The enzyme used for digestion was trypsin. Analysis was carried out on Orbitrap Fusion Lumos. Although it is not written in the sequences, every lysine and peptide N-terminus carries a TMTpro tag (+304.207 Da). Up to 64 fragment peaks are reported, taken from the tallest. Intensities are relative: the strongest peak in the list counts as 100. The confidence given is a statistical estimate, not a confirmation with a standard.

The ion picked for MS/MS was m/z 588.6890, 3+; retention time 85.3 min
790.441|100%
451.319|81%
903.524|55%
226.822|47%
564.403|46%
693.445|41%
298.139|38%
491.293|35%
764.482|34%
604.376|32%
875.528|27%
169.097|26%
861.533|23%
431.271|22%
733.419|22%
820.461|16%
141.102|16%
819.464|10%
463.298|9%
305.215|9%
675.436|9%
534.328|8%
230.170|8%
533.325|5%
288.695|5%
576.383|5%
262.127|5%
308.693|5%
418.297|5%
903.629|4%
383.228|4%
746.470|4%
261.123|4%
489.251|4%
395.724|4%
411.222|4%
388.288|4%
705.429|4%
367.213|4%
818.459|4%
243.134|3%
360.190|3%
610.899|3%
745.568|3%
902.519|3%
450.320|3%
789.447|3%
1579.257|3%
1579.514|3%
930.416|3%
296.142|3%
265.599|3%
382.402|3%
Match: WIEGLPAELK 99%
Formula: C71[13C]14H136N14[15N]4O21
Calculated monoisotopic mass: 1763.0479 Da
Matched intensity: 78%
Bonds covered: 9 of 9
Neutral mass: 1763.045 Da
Order not fixed by the main ion series: none
Identified fragments:
| m/z | ion |
|---|---|
| 141.102 | PA-CO internal |
| 169.097 | PA internal |
| 243.134 | IE internal |
| 298.139 | PAE internal |
| 305.215 | whole tag |
| 411.222 | LPAE internal |
| 431.271 | y5++ |
| 451.319 | y1+ |
| 463.298 | a1+ |
| 491.293 | b1+ |
| 564.403 | y2+ |
| 576.383 | a2+ |
| 604.376 | b2+ |
| 675.436 | y3-H2O+ |
| 693.445 | y3+ |
| 705.429 | a3+ |
| 733.419 | b3+ |
| 746.470 | y4-H2O+ |
| 764.482 | y4+ |
| 790.441 | b4+ |
| 861.533 | y5+ |
| 875.528 | a5+ |
| 903.524 | b5+ |